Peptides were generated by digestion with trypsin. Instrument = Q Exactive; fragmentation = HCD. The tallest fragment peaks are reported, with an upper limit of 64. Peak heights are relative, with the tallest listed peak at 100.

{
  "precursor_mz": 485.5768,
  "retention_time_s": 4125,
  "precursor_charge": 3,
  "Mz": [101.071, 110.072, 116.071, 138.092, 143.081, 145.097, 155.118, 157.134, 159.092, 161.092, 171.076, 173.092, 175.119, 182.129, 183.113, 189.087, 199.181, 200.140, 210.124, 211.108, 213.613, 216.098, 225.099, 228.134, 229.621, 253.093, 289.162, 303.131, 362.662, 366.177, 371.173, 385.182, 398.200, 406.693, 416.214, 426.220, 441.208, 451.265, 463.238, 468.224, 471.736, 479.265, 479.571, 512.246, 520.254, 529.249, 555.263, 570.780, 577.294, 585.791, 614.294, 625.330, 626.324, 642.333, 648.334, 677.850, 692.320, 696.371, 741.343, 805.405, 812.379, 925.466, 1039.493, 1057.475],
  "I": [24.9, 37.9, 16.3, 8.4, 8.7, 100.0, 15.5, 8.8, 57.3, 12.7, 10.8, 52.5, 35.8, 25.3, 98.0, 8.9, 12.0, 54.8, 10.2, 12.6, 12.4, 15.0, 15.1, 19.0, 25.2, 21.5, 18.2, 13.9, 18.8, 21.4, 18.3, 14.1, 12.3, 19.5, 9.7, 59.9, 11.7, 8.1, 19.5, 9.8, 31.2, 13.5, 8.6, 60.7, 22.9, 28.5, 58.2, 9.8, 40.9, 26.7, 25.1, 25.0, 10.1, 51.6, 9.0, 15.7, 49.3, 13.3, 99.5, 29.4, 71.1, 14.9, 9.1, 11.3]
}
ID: QVSTNLAWEHNR
P(correct): 0.99
Molecular formula: C62H95N21O20
Calculated monoisotopic mass: 1453.7062 Da
Share of listed intensity explained: 53%
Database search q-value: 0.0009
Peak labels: y(5) at 741.34, y(6) at 812.38, b(5)-H2O at 512.25, y(3) at 426.22, y(4) at 555.26, imm. W at 159.09, a(2) at 200.14, imm. H at 110.07, y(1) at 175.12, y(10) 2+ at 614.29, b(6)-H2O at 625.33, a(1) at 101.07, y(8) 2+ at 520.25, y(6) 2+ at 406.69, y(7) 2+ at 463.24, b(2) at 228.13, y(5)-NH3 2+ at 362.66, y(5) 2+ at 371.17, y(2) at 289.16, int. TN at 216.10, y(7) at 925.47, int. STN at 303.13, b(7)-H2O at 696.37, int. ST-CO at 161.09, b(2)-NH3 at 211.11, y(3) 2+ at 213.61, b(4)-H2O at 398.20, int. ST-H2O at 171.08, b(2)-H2O at 210.12, y(9) 2+ at 570.78, b(4) at 416.21, int. ST at 189.09, precursor-H2O 3+ at 479.57